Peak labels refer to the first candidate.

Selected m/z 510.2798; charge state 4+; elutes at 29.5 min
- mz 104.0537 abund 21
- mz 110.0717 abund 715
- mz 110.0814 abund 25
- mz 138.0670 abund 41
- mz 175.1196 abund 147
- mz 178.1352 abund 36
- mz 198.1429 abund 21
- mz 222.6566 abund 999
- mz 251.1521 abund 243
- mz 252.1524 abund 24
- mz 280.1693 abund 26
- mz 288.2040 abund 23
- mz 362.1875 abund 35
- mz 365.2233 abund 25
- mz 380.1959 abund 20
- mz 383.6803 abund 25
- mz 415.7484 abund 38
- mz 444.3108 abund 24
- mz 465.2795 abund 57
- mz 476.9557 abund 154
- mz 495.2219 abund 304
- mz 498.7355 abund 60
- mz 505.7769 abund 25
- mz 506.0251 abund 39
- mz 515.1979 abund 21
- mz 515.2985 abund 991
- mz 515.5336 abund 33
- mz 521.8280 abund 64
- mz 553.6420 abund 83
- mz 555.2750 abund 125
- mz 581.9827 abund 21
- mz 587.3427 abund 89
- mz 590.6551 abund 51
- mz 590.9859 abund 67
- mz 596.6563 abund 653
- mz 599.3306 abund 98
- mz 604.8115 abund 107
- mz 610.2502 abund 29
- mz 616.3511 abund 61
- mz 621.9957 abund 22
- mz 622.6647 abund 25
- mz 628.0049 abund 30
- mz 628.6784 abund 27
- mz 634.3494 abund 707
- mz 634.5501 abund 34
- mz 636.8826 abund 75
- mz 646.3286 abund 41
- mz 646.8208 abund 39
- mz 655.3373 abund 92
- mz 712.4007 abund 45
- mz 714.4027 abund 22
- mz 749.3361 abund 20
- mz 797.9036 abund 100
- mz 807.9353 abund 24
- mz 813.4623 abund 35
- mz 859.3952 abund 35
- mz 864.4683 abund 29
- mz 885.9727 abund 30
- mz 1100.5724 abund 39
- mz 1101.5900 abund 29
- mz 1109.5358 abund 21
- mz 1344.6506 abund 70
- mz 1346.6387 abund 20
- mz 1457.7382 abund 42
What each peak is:
175.1196	y1
444.3108	y3
222.6566	y3^2+
280.1693	y4^2+
616.3511	y5
365.2233	y6^2+
415.7484	y7^2+
465.2795	y8^2+
521.8280	y9^2+
587.3427	y10^2+
636.8826	y11^2+
476.9557	y12^3+
515.2985	y13^3+
553.6420	y14^3+
596.6563	y15^3+
634.3494	y16^3+
251.1521	b2
380.1959	b3
495.2219	b4
610.2502	b5
383.6803	b6^2+
498.7355	b8^2+
1109.5358	b9
555.2750	b9^2+
604.8115	b10^2+
655.3373	b11^2+
797.9036	b14^2+
621.9957	b16^3+
599.3306	y5-NH3
813.4623	y7-NH3
885.9727	y15-NH3^2+
362.1875	b3-H2O
646.3286	b11-H2O^2+
646.8208	b11-NH3^2+
505.7769	precursor-H2O^4+
506.0251	precursor-NH3^4+
104.0537	Imm-M
110.0717	Imm-H
Peptide: HIEDDRVMLVTLGDLRR
Assignment confidence: 0.99
Next best: -
Modified residues: none
Calculated monoisotopic mass: 2037.0789 Da
Mass error: +5.5 ppm
Bonds covered: 15 of 16
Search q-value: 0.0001
Stretches of unproven order: L15-R16

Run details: Material from Desulfofundulus sp. TPOSR was analysed. Recorded for this sample: strain: TPOSR (DSM 110707); genome: GCF_011393055.1; material: cells; treatment: lactate (20 mM) as electron donor; time: mid-exponential phase. The digestion used trypsin. Acquisition details: instrument Orbitrap Exploris 480, fragmentation HCD.